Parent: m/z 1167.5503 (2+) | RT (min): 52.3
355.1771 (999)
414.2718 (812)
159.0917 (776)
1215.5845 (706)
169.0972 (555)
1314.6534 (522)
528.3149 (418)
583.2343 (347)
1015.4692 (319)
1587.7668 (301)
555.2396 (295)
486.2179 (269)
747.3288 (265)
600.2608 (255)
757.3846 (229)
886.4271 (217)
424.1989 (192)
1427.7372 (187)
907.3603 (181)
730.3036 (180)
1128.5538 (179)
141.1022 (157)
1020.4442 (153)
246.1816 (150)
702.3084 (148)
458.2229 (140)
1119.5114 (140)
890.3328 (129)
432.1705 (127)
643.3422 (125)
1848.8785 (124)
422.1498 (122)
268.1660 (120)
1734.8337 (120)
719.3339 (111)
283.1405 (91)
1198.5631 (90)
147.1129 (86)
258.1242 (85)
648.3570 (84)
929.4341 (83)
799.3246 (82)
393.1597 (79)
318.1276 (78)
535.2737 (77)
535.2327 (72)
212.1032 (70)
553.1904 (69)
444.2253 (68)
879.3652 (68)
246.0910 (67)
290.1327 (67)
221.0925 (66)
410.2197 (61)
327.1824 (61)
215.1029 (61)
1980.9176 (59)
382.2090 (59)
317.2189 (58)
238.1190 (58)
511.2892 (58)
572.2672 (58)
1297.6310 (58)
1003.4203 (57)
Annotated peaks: 355.1771 is b3 | 414.2718 is y4 | 159.0917 is immonium W | 1215.5845 is y11 | 169.0972 is b2 | 1314.6534 is y12 | 528.3149 is y5 | 583.2343 is b5-17 | 1015.4692 is y9 | 1587.7668 is y14 | 486.2179 is b4 | 747.3288 is b6 | 600.2608 is b5 | 757.3846 is y7 | 886.4271 is y8 | 1427.7372 is y13 | 907.3603 is b7 | 730.3036 is b6-17 | 1128.5538 is y10 | 141.1022 is a2 | 1020.4442 is b8 | 246.1816 is y2 | 458.2229 is a4 | 1119.5114 is b9 | 890.3328 is b7-17 | 432.1705 is WMN internal | 643.3422 is y6 | 1848.8785 is y16 | 422.1498 is NFC(cam) internal | 268.1660 is PAV internal | 1734.8337 is y15 | 719.3339 is a6 | 283.1405 is NPA internal | 1198.5631 is y11-17 | 147.1129 is y1 | 258.1242 is AW internal | 393.1597 is MNF internal | 318.1276 is WM internal | 535.2327 is NFC(cam)I internal | 212.1032 is NP internal | 553.1904 is MNFC(cam) internal | 879.3652 is a7 | 246.0910 is MN internal | 290.1327 is WM-28 internal | 327.1824 is a3 | 382.2090 is NPAV internal | 317.2189 is y3 | 511.2892 is y5-17 | 572.2672 is a5 | 1297.6310 is y12-17 | 1003.4203 is b8-17
Best match: PAWMNFC(cam)IVSLEENDNPAVK - secure, 99%
Modified residues: carbamidomethylation on C7; Formula: C103H156N26O32S2; Calculated mass: 2333.0820 Da; Bonds covered: 18 of 19; Neutral mass: 2333.086 Da

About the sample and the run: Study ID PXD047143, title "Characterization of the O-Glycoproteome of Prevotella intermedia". This one is from Prevotella intermedia ATCC 25611 = DSM 20706. Recorded for this sample: strain: ATCC 25611. The proteins had been digested by trypsin. The instrument used was Orbitrap Fusion Lumos.